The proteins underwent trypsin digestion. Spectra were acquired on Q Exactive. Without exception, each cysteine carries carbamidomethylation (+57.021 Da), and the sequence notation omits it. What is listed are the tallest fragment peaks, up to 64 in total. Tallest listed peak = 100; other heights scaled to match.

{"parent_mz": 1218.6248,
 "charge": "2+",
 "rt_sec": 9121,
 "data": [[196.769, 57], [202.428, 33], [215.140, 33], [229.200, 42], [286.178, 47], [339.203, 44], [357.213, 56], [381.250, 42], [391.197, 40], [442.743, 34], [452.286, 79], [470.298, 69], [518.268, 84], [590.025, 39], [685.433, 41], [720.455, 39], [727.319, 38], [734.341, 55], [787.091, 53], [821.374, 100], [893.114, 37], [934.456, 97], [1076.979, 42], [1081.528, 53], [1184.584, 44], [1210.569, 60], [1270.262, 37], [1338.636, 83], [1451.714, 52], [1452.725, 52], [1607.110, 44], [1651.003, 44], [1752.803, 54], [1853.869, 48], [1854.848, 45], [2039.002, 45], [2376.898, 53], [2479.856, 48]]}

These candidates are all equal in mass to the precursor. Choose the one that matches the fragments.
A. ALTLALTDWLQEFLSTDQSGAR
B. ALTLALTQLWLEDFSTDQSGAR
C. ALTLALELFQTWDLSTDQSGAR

Option A, ALTLALTDWLQEFLSTDQSGAR. The matched b and y ions number 12 for A, 7 for B and 7 for C.

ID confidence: near certain
Peak identities: y8 = 821.374, y9 = 934.456, y5 = 518.268, y12 = 1338.636, b5-18 = 452.286, b5 = 470.298, y11 = 1210.569, y7 = 734.341, y15 = 1752.803, y10 = 1081.528, y13 iso1 = 1452.725, y13 = 1451.714, y16 = 1853.869, b3 = 286.178, b4-18 = 381.250, int LT = 215.140